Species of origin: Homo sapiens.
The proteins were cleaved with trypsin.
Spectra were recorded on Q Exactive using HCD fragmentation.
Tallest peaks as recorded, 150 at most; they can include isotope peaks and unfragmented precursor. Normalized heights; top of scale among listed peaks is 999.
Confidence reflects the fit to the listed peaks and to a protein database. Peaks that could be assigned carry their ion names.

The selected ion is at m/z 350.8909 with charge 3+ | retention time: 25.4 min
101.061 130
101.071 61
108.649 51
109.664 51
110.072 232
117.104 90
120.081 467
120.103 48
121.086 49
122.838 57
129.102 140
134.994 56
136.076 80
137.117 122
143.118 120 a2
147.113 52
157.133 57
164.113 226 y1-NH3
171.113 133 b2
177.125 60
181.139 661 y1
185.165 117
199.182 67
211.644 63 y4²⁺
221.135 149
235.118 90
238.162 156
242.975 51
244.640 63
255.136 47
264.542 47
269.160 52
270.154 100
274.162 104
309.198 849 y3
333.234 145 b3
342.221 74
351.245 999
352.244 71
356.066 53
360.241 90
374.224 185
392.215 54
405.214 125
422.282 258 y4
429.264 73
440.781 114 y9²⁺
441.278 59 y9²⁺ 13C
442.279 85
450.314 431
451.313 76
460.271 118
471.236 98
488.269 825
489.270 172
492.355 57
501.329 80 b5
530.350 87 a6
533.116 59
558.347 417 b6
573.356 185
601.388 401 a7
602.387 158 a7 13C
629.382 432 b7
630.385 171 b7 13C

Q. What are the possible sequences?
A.
1. GIR(+6)PAGALGAR(+6) (99%)

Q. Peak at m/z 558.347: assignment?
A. The signal at m/z 558.347 corresponds to b6, namely the first 6 residues (GIRPAG), charge 1+.

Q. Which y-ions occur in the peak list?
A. y1, y3, y4 and y9.

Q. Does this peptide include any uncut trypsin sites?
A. Zero.